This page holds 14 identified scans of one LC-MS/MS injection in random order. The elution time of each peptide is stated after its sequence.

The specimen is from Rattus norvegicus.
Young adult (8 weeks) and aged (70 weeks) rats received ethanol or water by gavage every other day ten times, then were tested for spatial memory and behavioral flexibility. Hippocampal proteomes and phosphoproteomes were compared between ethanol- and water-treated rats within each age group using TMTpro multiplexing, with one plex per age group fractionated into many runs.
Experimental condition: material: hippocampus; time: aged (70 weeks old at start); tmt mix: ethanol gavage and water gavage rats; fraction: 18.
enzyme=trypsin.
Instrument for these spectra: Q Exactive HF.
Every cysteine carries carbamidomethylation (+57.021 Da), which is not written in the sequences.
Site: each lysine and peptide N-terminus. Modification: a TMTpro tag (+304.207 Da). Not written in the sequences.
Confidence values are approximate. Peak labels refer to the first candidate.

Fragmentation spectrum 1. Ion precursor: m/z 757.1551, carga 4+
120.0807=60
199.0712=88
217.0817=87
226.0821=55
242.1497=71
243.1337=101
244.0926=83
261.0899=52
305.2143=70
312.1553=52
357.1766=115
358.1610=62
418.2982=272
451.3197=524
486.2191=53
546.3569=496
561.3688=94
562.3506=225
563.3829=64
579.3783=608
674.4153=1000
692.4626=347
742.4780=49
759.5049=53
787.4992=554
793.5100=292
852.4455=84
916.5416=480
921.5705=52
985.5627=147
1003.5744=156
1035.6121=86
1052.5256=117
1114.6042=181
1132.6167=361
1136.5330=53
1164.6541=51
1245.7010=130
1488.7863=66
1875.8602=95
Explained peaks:
451.3197 → y1 +K
579.3783 → y2 +Q
692.4626 → y3 +L
793.5100 → y4 +T
921.5705 → y5 +Q
1035.6121 → y6 +N
1164.6541 → y7 +E
418.2982 → b1 +I
546.3569 → b2 +Q
674.4153 → b3 +Q
787.4992 → b4 +L
916.5416 → b5 +E
1003.5744 → b6 +S
1132.6167 → b7 +E
1245.7010 → b8 +L
1488.7863 → b10 +QD
561.3688 → y2-18
562.3506 → y2-17
985.5627 → b6-18
1114.6042 → b7-18
759.5049 → a4
199.0712 → int ES-18
217.0817 → int ES
242.1497 → int QL
243.1337 → int LE
244.0926 → int QD
261.0899 → int EM
357.1766 → int LQD
358.1610 → int DLE
486.2191 → int ELQD
305.2143 → cleaved tag
Peptide candidates:
1) IQQLESELQDLEMENQTLQK, probability 0.99
RT (min): 98.5

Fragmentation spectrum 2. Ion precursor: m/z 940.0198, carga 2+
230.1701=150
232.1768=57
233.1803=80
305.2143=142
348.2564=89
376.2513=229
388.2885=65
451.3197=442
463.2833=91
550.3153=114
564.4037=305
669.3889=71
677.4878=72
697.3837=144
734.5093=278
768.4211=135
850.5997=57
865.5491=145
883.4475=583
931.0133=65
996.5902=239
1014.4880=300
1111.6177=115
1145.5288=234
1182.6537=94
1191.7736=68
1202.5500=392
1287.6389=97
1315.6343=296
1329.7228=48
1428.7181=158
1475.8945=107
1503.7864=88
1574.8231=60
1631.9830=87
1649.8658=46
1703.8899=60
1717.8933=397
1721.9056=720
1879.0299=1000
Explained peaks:
451.3197 → y1 +K
564.4037 → y2 +L
677.4878 → y3 +I
734.5093 → y4 +G
865.5491 → y5 +M
996.5902 → y6 +M
1111.6177 → y7 +D
1182.6537 → y8 +A
1329.7228 → y9 +F
1503.7864 → y11 +SS
376.2513 → b1 +A
463.2833 → b2 +S
550.3153 → b3 +S
697.3837 → b4 +F
768.4211 → b5 +A
883.4475 → b6 +D
1014.4880 → b7 +M
1145.5288 → b8 +M
1202.5500 → b9 +G
1315.6343 → b10 +I
1428.7181 → b11 +L
348.2564 → a1
669.3889 → a4
1287.6389 → a10
931.0133 → p-18^2+
1879.0299 → p
305.2143 → cleaved tag
Peptide candidates:
1) ASSFADMMGILK, probability 0.99
RT (min): 93.1

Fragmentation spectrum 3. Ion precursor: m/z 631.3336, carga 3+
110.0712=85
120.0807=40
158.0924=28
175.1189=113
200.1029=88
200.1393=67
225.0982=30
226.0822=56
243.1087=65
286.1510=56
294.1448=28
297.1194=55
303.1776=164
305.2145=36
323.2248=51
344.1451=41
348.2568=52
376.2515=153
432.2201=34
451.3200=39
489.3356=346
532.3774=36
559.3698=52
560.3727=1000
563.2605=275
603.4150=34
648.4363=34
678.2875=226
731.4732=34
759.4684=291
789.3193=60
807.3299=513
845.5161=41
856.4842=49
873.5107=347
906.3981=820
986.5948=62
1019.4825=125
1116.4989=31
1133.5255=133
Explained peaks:
175.1189 → y1 +R
303.1776 → y2 +Q
432.2201 → y3 +E
563.2605 → y4 +M
678.2875 → y5 +D
807.3299 → y6 +E
906.3981 → y7 +V
1019.4825 → y8 +I
1133.5255 → y9 +N
376.2515 → b1 +A
489.3356 → b2 +L
560.3727 → b3 +A
759.4684 → b5 +AQ
873.5107 → b6 +N
986.5948 → b7 +I
158.0924 → y1-17
286.1510 → y2-17
789.3193 → y6-18
1116.4989 → y9-17
856.4842 → b6-17
348.2568 → a1
532.3774 → a3
731.4732 → a5
845.5161 → a6
200.1029 → int AQ
243.1087 → int QN
344.1451 → int VED
305.2145 → cleaved tag
Peptide candidates:
1) ALAAQNIVEDMEQR, probability 0.99
RT (min): 75.2

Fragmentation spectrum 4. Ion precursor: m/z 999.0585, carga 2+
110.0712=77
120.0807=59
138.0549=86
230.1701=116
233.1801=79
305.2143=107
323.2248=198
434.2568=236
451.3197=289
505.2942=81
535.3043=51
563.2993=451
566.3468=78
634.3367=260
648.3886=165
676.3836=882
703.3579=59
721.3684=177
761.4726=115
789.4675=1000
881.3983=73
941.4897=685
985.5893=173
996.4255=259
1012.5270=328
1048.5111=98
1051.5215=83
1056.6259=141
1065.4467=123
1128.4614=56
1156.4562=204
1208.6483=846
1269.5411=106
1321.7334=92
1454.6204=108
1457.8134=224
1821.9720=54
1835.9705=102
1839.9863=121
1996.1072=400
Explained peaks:
451.3197 → y1 +K
566.3468 → y2 +D
941.4897 → y5 +PDY
1012.5270 → y6 +A
1208.6483 → y8 +PV
1321.7334 → y9 +I
434.2568 → b1 +E
563.2993 → b2 +E
676.3836 → b3 +I
789.4675 → b4 +I
985.5893 → b6 +PV
1056.6259 → b7 +A
535.3043 → a2
648.3886 → a3
761.4726 → a4
305.2143 → cleaved tag
Peptide candidates:
1) EEIIPVAPDYDK, probability 0.99
RT (min): 74.1

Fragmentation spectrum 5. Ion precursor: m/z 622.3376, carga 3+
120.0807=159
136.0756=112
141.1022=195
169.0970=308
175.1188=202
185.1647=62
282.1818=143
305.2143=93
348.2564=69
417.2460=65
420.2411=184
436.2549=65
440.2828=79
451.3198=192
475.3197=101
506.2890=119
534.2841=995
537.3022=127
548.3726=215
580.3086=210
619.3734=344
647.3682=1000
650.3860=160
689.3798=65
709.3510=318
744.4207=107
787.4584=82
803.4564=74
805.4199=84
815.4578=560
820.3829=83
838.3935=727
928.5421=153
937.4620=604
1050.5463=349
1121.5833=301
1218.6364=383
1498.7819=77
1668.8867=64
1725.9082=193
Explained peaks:
175.1188 → y1 +R
417.2460 → y3 +LE
580.3086 → y4 +Y
709.3510 → y5 +E
838.3935 → y6 +E
937.4620 → y7 +V
1050.5463 → y8 +L
1121.5833 → y9 +A
1218.6364 → y10 +P
420.2411 → b1 +D
534.2841 → b2 +N
647.3682 → b3 +I
744.4207 → b4 +P
815.4578 → b5 +A
928.5421 → b6 +L
820.3829 → y6-18
506.2890 → a2
619.3734 → a3
787.4584 → a5
141.1022 → int PA-28
169.0970 → int PA
282.1818 → int IPA
136.0756 → immonium Y
305.2143 → cleaved tag
Peptide candidates:
1) DNIPALVEEYLER, probability 0.99
RT (min): 97.5

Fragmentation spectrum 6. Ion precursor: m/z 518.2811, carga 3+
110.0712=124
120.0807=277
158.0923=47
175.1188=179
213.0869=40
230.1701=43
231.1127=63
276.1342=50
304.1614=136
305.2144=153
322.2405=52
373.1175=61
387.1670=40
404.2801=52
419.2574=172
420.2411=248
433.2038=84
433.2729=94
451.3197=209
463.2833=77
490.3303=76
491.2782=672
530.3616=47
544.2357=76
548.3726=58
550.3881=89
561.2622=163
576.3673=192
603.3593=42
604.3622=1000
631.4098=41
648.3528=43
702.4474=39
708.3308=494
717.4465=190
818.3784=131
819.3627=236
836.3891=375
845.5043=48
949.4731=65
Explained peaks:
175.1188 → y1 +R
304.1614 → y2 +E
433.2038 → y3 +E
561.2622 → y4 +Q
708.3308 → y5 +F
836.3891 → y6 +Q
949.4731 → y7 +I
420.2411 → b1 +D
491.2782 → b2 +A
604.3622 → b3 +L
717.4465 → b4 +I
845.5043 → b5 +Q
158.0923 → y1-17
544.2357 → y4-17
818.3784 → y6-18
819.3627 → y6-17
463.2833 → a2
576.3673 → a3
276.1342 → int QF
120.0807 → immonium F
305.2144 → cleaved tag
Peptide candidates:
1) DALIQFQEER, probability 0.99
RT (min): 62.0

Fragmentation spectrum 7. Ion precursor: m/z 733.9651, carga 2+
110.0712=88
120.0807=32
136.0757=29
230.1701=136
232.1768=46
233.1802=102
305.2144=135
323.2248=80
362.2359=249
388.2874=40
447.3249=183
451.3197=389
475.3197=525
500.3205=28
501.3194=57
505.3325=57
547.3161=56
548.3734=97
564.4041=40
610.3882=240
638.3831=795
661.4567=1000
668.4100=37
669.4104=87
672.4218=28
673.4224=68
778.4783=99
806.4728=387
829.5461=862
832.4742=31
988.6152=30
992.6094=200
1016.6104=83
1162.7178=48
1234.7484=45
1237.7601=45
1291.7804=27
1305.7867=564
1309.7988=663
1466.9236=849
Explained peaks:
451.3197 → y1 +K
564.4041 → y2 +L
661.4567 → y3 +P
829.5461 → y5 +PA
992.6094 → y6 +Y
362.2359 → b1 +G
475.3197 → b2 +L
638.3831 → b3 +Y
806.4728 → b5 +PA
1016.6104 → b7 +PL
447.3249 → a2
610.3882 → a3
778.4783 → a5
988.6152 → a7
1466.9236 → p
136.0757 → immonium Y
305.2144 → cleaved tag
Peptide candidates:
1) GLYPAPLK, probability 0.99
RT (min): 65.6

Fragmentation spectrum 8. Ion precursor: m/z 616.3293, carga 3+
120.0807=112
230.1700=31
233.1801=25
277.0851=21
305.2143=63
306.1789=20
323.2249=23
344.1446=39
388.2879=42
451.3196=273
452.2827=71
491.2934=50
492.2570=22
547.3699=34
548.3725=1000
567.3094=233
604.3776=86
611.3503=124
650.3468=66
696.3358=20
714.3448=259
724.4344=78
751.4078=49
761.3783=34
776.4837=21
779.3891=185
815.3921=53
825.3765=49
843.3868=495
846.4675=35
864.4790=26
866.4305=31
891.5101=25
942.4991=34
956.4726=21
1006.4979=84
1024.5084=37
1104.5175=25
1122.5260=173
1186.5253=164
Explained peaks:
451.3196 → y1 +K
548.3725 → y2 +P
776.4837 → y4 +DL
891.5101 → y5 +D
452.2827 → b1 +F
567.3094 → b2 +D
714.3448 → b3 +M(+15.99)
843.3868 → b4 +E
956.4726 → b5 +L
1186.5253 → b7 +DD
650.3468 → b3-64
696.3358 → b3-18
779.3891 → b4-64
825.3765 → b4-18
1122.5260 → b7-64
815.3921 → a4
277.0851 → int M(+15.99)E
344.1446 → int LDD
120.0807 → immonium F
305.2143 → cleaved tag
Peptide candidates:
1) FDM(+15.99)ELDDLPK, probability 0.99
RT (min): 76.0

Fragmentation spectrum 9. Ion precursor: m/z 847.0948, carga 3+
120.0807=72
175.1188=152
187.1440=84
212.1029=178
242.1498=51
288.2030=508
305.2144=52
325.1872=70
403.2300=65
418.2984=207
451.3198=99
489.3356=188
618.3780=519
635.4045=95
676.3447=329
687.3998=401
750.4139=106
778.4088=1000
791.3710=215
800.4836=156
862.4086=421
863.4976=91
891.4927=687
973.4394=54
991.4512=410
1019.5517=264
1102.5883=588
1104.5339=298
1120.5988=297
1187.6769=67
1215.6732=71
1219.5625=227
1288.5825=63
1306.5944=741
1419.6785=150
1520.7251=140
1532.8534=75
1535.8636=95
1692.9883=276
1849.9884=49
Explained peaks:
175.1188 → y1 +R
288.2030 → y2 +L
403.2300 → y3 +D
676.3447 → y5 +CL
791.3710 → y6 +D
862.4086 → y7 +A
991.4512 → y8 +E
1104.5339 → y9 +L
1219.5625 → y10 +D
1306.5944 → y11 +S
1419.6785 → y12 +I
1520.7251 → y13 +T
418.2984 → b1 +I
489.3356 → b2 +A
618.3780 → b3 +E
778.4088 → b4 +C
891.4927 → b5 +L
1019.5517 → b6 +Q
1120.5988 → b7 +T
973.4394 → y8-18
1288.5825 → y11-18
1102.5883 → b7-18
1215.6732 → b8-18
750.4139 → a4
863.4976 → a5
242.1498 → int LQ
305.2144 → cleaved tag
Peptide candidates:
1) IAECLQTISDLEADCLDLR, probability 0.99
RT (min): 98.1

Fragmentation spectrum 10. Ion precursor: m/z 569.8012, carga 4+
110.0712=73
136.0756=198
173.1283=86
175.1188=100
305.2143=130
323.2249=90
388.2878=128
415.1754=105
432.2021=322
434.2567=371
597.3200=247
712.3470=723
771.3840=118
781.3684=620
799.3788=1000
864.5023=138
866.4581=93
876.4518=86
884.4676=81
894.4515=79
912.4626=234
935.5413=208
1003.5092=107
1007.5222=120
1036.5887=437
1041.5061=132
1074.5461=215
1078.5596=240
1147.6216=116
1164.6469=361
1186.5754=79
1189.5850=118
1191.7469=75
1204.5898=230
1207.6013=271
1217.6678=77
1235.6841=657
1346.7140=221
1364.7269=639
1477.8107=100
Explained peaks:
175.1188 → y1 +R
432.2021 → y3 +PC
864.5023 → y4 +K
935.5413 → y5 +A
1036.5887 → y6 +T
1164.6469 → y7 +Q
1235.6841 → y8 +A
1364.7269 → y9 +E
1477.8107 → y10 +L
434.2567 → b1 +E
597.3200 → b2 +Y
712.3470 → b3 +D
799.3788 → b4 +S
912.4626 → b5 +L
1041.5061 → b6 +E
415.1754 → y3-17
1147.6216 → y7-17
1217.6678 → y8-18
1346.7140 → y9-18
781.3684 → b4-18
894.4515 → b5-18
771.3840 → a4
884.4676 → a5
136.0756 → immonium Y
305.2143 → cleaved tag
Peptide candidates:
1) EYDSLEAQTAKPCR, probability 0.99
RT (min): 42.0

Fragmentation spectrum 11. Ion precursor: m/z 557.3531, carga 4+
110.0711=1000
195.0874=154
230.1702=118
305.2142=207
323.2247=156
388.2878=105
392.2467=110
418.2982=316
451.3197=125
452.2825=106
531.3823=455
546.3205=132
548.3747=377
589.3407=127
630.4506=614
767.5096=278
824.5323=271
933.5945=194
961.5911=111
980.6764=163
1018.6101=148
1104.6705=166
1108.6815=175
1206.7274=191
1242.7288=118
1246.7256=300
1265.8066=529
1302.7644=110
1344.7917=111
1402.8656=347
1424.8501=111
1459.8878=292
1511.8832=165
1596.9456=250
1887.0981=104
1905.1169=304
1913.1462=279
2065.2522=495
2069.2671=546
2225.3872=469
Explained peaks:
451.3197 → y1 +K
548.3747 → y2 +P
980.6764 → y3 +K
1265.8066 → y6 +GLD
1402.8656 → y7 +H
1459.8878 → y8 +G
1596.9456 → y9 +H
418.2982 → b1 +I
531.3823 → b2 +I
630.4506 → b3 +V
767.5096 → b4 +H
824.5323 → b5 +G
961.5911 → b6 +H
1018.6101 → b7 +G
1246.7256 → b9 +LD
933.5945 → a6
195.0874 → int HG
110.0711 → immonium H
305.2142 → cleaved tag
Peptide candidates:
1) IIVHGHGLDKPK, probability 0.99
RT (min): 38.8

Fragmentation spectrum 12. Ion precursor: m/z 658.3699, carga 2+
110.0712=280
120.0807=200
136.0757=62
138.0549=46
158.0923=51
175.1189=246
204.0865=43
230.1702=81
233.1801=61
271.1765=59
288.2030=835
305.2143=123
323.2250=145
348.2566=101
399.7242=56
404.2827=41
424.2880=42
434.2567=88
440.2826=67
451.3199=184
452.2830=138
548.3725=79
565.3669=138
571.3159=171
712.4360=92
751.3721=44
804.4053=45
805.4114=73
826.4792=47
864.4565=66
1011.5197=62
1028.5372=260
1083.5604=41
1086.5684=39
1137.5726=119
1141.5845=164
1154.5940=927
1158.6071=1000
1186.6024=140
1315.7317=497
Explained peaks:
175.1189 → y1 +R
288.2030 → y2 +L
751.3721 → y6
864.4565 → y7 +L
452.2830 → b1 +F
565.3669 → b2 +L
712.4360 → b3 +F
826.4792 → b4 +N
1028.5372 → b6 +SD
158.0923 → y1-17
271.1765 → y2-17
1011.5197 → b6-17
424.2880 → a1
1315.7317 → p
120.0807 → immonium F
305.2143 → cleaved tag
Peptide candidates:
1) FLFNSDLR, probability 0.99
RT (min): 76.1

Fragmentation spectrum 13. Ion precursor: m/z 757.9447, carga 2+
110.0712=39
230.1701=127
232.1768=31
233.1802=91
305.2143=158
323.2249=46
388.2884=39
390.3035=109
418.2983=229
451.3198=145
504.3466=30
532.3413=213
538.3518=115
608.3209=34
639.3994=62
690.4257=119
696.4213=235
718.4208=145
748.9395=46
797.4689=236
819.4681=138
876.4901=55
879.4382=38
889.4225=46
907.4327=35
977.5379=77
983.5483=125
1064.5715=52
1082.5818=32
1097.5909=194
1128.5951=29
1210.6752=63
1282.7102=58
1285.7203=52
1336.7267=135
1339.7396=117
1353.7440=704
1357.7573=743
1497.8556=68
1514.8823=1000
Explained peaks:
451.3198 → y1 +K
538.3518 → y2 +S
639.3994 → y3 +T
696.4213 → y4 +G
797.4689 → y5 +T
983.5483 → y6 +W
1097.5909 → y7 +N
418.2983 → b1 +L
532.3413 → b2 +N
718.4208 → b3 +W
819.4681 → b4 +T
876.4901 → b5 +G
977.5379 → b6 +T
1064.5715 → b7 +S
390.3035 → a1
504.3466 → a2
690.4257 → a3
748.9395 → p-18^2+
1514.8823 → p
305.2143 → cleaved tag
Peptide candidates:
1) LNWTGTSK, probability 0.99
RT (min): 58.1

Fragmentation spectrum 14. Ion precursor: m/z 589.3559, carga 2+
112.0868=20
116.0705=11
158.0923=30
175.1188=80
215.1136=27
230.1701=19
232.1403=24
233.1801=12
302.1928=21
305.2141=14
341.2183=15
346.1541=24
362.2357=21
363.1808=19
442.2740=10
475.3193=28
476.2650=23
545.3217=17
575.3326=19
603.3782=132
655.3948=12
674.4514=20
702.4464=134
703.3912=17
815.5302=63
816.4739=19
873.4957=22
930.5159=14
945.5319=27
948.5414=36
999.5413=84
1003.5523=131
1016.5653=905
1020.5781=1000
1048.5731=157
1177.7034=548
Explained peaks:
175.1188 → y1 +R
232.1403 → y2 +G
363.1808 → y3 +M
476.2650 → y4 +L
575.3326 → y5 +V
703.3912 → y6 +Q
816.4739 → y7 +L
362.2357 → b1 +G
475.3193 → b2 +L
603.3782 → b3 +Q
702.4464 → b4 +V
815.5302 → b5 +L
158.0923 → y1-17
215.1136 → y2-17
346.1541 → y3-17
674.4514 → a4
1177.7034 → p
112.0868 → immonium R-17
305.2141 → cleaved tag
Peptide candidates:
1) GLQVLMGR, probability 0.99
RT (min): 64.8